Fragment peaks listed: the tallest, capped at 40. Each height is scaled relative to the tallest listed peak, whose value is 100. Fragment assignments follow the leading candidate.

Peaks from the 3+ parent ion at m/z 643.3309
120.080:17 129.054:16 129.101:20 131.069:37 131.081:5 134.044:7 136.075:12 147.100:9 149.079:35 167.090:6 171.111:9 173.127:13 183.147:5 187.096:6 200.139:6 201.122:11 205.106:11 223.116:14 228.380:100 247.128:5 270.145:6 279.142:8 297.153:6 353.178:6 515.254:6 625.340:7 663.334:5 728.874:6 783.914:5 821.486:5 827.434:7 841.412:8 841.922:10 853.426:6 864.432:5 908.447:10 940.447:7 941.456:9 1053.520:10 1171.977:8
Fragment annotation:
| m/z | ion |
|---|---|
| 134.044 | y1 +D |
| 247.128 | y2 +I |
| 728.874 | y12 2+ |
| 864.432 | y15 2+ +GVD |
| 201.122 | b2 +IS |
| 1053.520 | b9 |
| 663.334 | b12 2+ +SKG |
| 841.412 | b15 2+ +LEN |
| 173.127 | a2 |
| 136.075 | Y immonium |
Putative peptide: ISGVDRYYVSKGLENID
P(correct): 90%
Mods: none
Bonds covered: 6 of 16
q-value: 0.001
Precursor neutral mass: 1926.971 Da

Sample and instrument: Organisms in this study: Homo sapiens and Mus musculus. Sample conditions: material: differentiated dopaminergic neurons. The enzyme used for digestion was trypsin. Instrument used: Orbitrap Exploris 480. Fragmentation used: HCD.